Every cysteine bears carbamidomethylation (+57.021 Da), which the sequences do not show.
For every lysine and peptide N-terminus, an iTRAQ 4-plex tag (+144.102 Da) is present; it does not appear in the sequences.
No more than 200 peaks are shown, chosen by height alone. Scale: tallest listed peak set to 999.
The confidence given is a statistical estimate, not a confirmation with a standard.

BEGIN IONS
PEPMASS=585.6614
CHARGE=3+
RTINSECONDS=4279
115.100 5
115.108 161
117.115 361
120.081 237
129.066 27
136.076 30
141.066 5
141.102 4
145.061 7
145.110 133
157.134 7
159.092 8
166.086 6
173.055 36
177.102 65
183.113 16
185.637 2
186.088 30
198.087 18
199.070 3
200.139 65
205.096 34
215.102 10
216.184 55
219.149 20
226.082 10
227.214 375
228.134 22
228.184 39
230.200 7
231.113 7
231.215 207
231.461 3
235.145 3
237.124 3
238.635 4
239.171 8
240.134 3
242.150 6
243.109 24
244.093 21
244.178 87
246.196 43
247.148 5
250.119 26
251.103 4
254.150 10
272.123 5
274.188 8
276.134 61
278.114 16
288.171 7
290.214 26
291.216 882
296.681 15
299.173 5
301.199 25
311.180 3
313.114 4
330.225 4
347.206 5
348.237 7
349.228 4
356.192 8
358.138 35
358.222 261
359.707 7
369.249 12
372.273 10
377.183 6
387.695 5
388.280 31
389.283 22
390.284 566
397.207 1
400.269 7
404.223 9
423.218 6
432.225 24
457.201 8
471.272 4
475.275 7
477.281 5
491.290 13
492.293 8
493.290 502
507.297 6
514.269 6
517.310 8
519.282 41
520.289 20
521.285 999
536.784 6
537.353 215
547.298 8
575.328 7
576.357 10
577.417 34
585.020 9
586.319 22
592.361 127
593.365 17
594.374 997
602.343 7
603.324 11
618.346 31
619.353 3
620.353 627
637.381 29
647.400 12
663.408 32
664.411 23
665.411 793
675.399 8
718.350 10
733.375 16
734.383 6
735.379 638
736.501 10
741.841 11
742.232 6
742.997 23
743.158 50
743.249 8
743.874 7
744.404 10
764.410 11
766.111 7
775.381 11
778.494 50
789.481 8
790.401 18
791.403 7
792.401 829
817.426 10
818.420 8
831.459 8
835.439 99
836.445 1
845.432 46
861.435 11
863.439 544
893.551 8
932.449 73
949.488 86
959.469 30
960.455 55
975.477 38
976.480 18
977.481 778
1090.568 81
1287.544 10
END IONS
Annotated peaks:
tag reporter 115.108
tag reporter 117.115
immonium F 120.081
int(GA) 129.066
immonium Y 136.076
int(N[Deamidated]G-CO) 145.061
cleaved tag 145.110
int(N[Deamidated]G) 173.055
int(GF-CO) 177.102
int(AN) 186.088
int(NI-CO) 200.139
int(GF) 205.096
int(VN[Deamidated]) 215.102
a(1) 216.184
int(NI) 228.134
int(IAG) 242.150
int(GAN) 243.109
int(N[Deamidated]GA) 244.093
b(1) 244.178
int(NY-CO) 250.119
int(VN[Deamidated]G) 272.123
y(1)-NH3 274.188
int(AGF) 276.134
int(NY) 278.114
y(1) 291.216
int(ANI) 299.173
a(2) 330.225
int(GANI) 356.192
int(N[Deamidated]GAN) 358.138
b(2) 358.222
y(2)-H2O 372.273
int(NYV) 377.183
y(2) 390.284
a(3) 493.290
b(3) 521.285
y(3) 537.353
a(4) 592.361
a(4) iso1 593.365
y(4) 594.374
b(4)-H2O 602.343
b(4)-NH3 603.324
b(4) 620.353
y(5) 665.411
b(5)-NH3 718.350
b(5) 735.379
a(6) 764.410
b(6)-NH3 775.381
y(6) 778.494
b(6) 792.401
a(7) 835.439
a(7) iso1 836.445
b(7)-H2O 845.432
b(7) 863.439
a(8) 949.488
b(8)-H2O 959.469
b(8)-NH3 960.455
b(8) 977.481
b(9) 1090.568
Leading candidate: VNYVN[Deamidated]GANIAGFVK (99%)
Precursor error: +1.0 ppm; Bond coverage: 13 of 13; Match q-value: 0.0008; Precursor neutral mass: 1753.962 Da

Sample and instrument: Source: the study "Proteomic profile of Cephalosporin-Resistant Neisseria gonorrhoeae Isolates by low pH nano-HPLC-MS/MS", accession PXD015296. The sample derives from Neisseria gonorrhoeae. Sample conditions: material: cells; medium: GC agar; time: 20 h growth; extract: whole-cell lysate, tryptic peptides; itraq channels: reference strain ATCC 49226 (114) and three cephalosporin-resistant clinical isolates (115, 116, 117). The proteins had been digested by trypsin. The mass spectrometer used for acquisition was Q Exactive.